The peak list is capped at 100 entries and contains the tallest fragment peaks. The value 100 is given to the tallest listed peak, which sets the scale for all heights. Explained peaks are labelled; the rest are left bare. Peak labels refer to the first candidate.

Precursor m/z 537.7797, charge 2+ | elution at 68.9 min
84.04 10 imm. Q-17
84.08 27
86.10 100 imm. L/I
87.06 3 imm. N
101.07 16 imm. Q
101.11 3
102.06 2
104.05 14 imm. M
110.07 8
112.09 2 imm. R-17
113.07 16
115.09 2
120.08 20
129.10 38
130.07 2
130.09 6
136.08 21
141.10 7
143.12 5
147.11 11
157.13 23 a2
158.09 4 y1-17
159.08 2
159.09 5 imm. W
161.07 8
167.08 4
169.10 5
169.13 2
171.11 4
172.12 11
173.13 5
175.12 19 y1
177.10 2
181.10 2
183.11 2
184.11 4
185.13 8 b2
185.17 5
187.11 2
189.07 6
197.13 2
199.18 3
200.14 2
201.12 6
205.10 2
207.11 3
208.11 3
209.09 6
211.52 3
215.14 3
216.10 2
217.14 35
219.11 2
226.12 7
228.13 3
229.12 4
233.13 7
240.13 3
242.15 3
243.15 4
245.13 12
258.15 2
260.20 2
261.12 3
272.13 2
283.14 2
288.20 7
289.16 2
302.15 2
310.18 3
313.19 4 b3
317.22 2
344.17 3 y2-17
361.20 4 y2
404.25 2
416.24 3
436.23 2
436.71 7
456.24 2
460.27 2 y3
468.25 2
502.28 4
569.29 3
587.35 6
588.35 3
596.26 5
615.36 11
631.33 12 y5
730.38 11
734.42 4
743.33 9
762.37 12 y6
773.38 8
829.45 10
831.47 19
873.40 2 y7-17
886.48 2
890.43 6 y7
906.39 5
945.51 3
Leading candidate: ALQMGNVWR, 99%
Monoisotopic mass: 1073.5440 Da; Error: +0.8 ppm; Share of listed intensity explained: 34%; Cleavages seen: 6 of 8; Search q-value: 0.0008; Measured neutral mass: 1073.545 Da; Residues the ladder does not order: A1-L2, G5-N6
Probably co-isolated: KNPFGIEIR (2+, m/z 537.31): b2 243.15, y2 288.20, y5 587.35, y6 734.42, y7 831.47, y8 945.51

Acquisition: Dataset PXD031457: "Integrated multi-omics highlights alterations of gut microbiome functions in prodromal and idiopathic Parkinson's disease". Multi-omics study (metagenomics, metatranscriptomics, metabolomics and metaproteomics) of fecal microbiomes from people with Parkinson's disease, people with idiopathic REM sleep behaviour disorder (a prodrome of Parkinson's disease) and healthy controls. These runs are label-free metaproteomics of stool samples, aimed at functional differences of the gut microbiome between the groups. Protease used: trypsin. The instrument used was Q Exactive HF.